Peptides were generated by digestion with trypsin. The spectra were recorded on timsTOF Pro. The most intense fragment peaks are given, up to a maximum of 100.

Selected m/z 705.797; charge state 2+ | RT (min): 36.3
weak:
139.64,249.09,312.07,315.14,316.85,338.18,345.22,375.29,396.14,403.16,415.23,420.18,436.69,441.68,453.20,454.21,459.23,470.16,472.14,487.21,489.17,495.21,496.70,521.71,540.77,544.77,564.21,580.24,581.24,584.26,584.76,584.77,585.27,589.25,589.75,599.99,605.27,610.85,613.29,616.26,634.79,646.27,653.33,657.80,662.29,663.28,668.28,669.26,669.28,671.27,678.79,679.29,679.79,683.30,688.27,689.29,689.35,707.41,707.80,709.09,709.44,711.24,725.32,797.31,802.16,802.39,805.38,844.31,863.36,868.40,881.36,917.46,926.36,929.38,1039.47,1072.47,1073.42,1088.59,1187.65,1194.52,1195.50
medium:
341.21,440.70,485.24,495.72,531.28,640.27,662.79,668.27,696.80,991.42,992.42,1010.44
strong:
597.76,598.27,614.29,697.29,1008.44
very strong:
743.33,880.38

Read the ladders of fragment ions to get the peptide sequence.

The precursor ion at m/z 705.797 carries charge 2+, so its neutral mass is 1409.579 Da.

y series (read from the C-terminus; start 19.018, water plus a proton):
y2 338.18: +319.16 = a gap consistent with R + Y
y3 485.24: +147.06 = F
y4 614.29: +129.05 = E
y5 743.33: +129.04 = E
y6 880.38: +137.05 = H
y7 1008.44: +128.06 = Q
y8 1194.52: +186.08 = W
From the final y ion to the full peptide (MH+): 216.07 = a gap consistent with D + T, or E + S

b ladder (N-terminus first), start = proton (1.007):
b 403.16: +402.15 = an unread stretch
b 668.28: +265.12 = a gap consistent with H + Q
b 797.31: +129.03 = E
b 926.36: +129.05 = E
b 1073.42: +147.06 = F
MH+ minus water minus the last b ion: 319.16 = a gap consistent with R + Y

Together the steps give (216.07 Da)WQHEEF(319.16 Da), with each open stretch written as its mass.

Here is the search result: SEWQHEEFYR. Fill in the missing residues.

The gap of 216.07 is SE, calculated 216.075.
The gap of 319.16 is YR, calculated 319.164.
Peptide mass: 1409.600 Da (calculated).

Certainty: near certain, 99%
Assignments: y2 = 338.18, b3 = 403.16, y6²⁺ = 440.70, y3 = 485.24, y7-H2O²⁺ = 495.72, int(EWQH) = 581.24, y8-NH3²⁺ = 589.25, y8-NH3²⁺ M+1 = 589.75, y8²⁺ = 597.76, y8²⁺ M+1 = 598.27, y4 = 614.29, y9²⁺ = 662.29, y9²⁺ M+1 = 662.79, b5 = 668.28, prec-H2O²⁺ = 696.80, prec-NH3²⁺ = 697.29, y5-H2O = 725.32, y5 = 743.33, b6 = 797.31, y6-NH3 = 863.36, y6 = 880.38, b7 = 926.36, y7-NH3 = 991.42, y7-NH3 M+1 = 992.42, y7 = 1008.44, b8 = 1073.42, y8 = 1194.52